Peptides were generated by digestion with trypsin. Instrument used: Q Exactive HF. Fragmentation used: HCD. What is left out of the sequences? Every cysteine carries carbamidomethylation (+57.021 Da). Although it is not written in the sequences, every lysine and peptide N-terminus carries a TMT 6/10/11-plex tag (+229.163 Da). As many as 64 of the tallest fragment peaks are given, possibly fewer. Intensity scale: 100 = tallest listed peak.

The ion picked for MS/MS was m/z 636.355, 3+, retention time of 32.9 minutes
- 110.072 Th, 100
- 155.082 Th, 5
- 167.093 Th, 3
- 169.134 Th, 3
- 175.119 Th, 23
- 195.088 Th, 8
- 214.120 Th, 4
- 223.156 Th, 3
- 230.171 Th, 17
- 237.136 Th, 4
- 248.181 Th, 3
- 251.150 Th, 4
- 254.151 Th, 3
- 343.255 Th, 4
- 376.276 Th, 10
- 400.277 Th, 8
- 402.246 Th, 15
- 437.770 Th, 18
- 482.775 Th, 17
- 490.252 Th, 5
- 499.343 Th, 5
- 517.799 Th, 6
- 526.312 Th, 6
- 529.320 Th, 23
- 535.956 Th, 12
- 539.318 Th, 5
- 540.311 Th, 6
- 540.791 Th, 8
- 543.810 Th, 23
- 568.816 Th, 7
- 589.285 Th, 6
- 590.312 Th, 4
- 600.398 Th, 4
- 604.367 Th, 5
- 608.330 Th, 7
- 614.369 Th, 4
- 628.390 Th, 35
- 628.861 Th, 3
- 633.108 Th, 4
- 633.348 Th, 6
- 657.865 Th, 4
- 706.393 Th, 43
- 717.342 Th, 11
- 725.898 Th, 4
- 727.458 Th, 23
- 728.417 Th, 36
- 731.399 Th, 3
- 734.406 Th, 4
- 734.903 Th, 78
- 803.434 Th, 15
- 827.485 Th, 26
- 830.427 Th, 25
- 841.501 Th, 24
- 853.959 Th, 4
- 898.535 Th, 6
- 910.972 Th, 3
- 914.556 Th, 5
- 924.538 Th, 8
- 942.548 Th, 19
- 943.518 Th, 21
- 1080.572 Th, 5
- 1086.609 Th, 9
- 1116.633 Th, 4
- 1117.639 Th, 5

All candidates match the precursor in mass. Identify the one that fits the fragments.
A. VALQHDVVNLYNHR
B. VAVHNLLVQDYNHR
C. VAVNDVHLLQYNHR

Candidate C. Match counts for b and y ions: 3 for A, 4 for B and 13 for C.

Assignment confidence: secure
Annotated peaks: 175.12 [y_1]; 589.29 [y_4]; 717.34 [y_5]; 830.43 [y_6]; 943.52 [y_7]; 1080.57 [y_8]; 540.79 [y_8++]; 400.28 [b_2]; 499.34 [b_3]; 728.42 [b_5]; 827.49 [b_6]; 482.78 [b_7++]; 539.32 [b_8++]; 110.07 [immonium H]; 230.17 [whole tag]